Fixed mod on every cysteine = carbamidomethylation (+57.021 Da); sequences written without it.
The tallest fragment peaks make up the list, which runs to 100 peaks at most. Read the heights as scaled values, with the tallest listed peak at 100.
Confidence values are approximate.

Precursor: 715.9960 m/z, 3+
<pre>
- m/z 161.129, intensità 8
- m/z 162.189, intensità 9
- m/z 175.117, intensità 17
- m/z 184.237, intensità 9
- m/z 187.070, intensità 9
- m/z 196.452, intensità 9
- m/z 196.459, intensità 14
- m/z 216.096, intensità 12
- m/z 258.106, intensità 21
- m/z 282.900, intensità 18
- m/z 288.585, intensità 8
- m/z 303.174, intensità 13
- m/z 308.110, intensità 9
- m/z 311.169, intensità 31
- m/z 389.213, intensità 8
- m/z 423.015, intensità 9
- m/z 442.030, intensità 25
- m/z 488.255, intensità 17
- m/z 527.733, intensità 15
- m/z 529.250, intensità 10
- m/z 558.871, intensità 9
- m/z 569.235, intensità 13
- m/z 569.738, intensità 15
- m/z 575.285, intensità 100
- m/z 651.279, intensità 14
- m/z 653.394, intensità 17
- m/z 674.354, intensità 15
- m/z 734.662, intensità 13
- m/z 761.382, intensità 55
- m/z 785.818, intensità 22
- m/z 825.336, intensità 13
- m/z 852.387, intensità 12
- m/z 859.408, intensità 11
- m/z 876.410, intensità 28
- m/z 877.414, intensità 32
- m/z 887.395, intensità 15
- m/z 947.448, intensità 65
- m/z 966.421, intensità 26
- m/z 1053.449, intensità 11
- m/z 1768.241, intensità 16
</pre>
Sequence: EGAVSSHTTNSQADSVSNAQR
Conf.: 99%
Calculated mass: 2144.9683 Da | Precursor error: -1.0 ppm | Intensity explained: 53% | Protein's organism: Sparus aurata | Neutral mass: 2144.966 Da | Stretches of unproven order: E1-G2, V4-Q12, N18-A19
Peak labels:
  175.117 y1
  303.174 y2
  488.255 y4
  575.285 y5
  674.354 y6
  761.382 y7
  876.410 y8
  947.448 y9
  187.070 b2
  258.106 b3
  529.250 y10-H2O²⁺
  852.387 b9-H2O
  966.421 b10-H2O
  1053.449 b11-H2O
  216.096 TN internal

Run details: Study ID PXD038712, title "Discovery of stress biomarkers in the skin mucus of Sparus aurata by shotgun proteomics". The sample analysed here came from Sparus aurata. Sample details: material: skin mucus; treatment: hypoxia. The proteins were cleaved with trypsin. The measurements were made on Q Exactive.